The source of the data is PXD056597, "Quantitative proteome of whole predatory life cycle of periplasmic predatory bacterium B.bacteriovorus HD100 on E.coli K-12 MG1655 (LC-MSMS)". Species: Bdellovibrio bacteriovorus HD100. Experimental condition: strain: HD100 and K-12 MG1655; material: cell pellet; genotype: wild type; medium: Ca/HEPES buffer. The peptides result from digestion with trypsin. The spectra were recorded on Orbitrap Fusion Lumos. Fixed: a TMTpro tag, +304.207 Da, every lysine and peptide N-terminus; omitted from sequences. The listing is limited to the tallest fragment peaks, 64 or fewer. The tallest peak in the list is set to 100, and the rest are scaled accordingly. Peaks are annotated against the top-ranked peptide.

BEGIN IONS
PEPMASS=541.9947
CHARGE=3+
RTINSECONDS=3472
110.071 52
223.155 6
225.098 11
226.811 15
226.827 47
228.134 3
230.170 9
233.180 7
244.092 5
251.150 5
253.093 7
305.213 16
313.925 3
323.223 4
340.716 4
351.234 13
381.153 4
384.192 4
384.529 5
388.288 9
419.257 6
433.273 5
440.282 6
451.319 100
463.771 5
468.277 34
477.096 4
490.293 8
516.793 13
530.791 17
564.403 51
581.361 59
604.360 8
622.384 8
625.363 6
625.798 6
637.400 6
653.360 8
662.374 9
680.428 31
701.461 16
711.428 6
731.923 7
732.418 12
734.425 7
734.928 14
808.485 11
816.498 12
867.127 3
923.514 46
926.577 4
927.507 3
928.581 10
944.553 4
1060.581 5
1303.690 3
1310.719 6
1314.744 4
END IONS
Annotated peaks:
451.319,y1 +K
564.403,y2 +L
701.461,y3 +H
351.234,y3(2+)
944.553,y5 +QD
468.277,b1 +Y
581.361,b2 +L
680.428,b3 +V
808.485,b4 +Q
923.514,b5 +D
1060.581,b6 +H
530.791,b6(2+)
463.771,y5-H2O(2+)
440.282,a1
223.155,HL-CO internal
225.098,DH-CO internal
228.134,VQ internal
244.092,QD internal
251.150,HL internal
253.093,DH internal
381.153,QDH internal
110.071,imm(H)
305.213,cleaved tag
What it could be:
#1 YLVQDHLK | 99%
Modified residues: only the fixed ones | Chemical formula: C63[13C]14H124N14[15N]4O19 | Calculated monoisotopic mass: 1622.9641 Da | Matched intensity: 64% | Protein match: Transcriptional regulator, LysR family (Bd2905, Q6MJ78) | Organism: Bdellovibrio bacteriovorus | Order taken from the database: none